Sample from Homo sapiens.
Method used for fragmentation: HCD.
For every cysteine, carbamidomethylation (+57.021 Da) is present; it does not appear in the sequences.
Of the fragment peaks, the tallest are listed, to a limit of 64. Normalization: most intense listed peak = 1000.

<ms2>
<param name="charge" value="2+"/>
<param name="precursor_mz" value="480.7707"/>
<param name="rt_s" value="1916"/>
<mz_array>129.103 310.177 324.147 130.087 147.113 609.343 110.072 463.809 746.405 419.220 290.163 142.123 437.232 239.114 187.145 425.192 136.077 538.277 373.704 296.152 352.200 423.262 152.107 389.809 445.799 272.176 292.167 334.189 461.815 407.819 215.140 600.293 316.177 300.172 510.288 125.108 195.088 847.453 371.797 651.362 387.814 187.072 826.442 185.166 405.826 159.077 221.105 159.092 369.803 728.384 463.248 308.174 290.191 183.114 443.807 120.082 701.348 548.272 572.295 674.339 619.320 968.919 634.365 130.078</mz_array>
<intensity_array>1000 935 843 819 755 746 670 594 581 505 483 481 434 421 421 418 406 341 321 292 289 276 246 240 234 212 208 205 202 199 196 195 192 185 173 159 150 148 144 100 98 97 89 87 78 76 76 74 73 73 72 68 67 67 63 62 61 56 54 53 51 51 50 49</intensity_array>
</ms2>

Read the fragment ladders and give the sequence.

From precursor m/z 480.7707 and charge 2+, the neutral mass comes to 959.527 Da.

y ladder from the C-terminus, baseline water + proton = 19.018:
y1 147.113: +128.095 = K
y2 310.177: +163.064 = Y
y3 423.262: +113.085 = L/I
y4 609.343: +186.081 = W
y5 746.405: +137.062 = H
y6 847.453: +101.048 = T
How far from the last y ion to MH+? 113.08 = L/I

The b series is read from the N-terminus and starts from a proton (1.007):
b2 215.140: +214.133 = possibly L/I + T (order not shown)
b3 352.200: +137.060 = H
b4 538.277: +186.077 = W
b5 651.362: +113.085 = L/I
Gap from the last b ion to MH+ - H2O: 291.16 = possibly K + Y (order not shown)

Spectrum assigned to LTHWIYK (calc. 959.523 Da). Note that the steps do not separate L from I.

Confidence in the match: very strong
What each peak is:
110.072  immonium H
129.103  y1-H2O
130.087  y1-NH3
136.077  immonium Y
147.113  y1
159.092  immonium W
187.145  a2
215.140  b2
221.105  int. TH-H2O
239.114  int. TH
272.176  int. WI-CO
292.167  y2-H2O
296.152  int. HW-CO
300.172  int. WI
310.177  y2
324.147  int. HW
334.189  b3-H2O
352.200  b3
373.704  y5(2+)
423.262  y3
425.192  int. THW
437.232  int. HWI
510.288  a4
538.277  b4
600.293  int. HWIY
609.343  y4
651.362  b5
746.405  y5
847.453  y6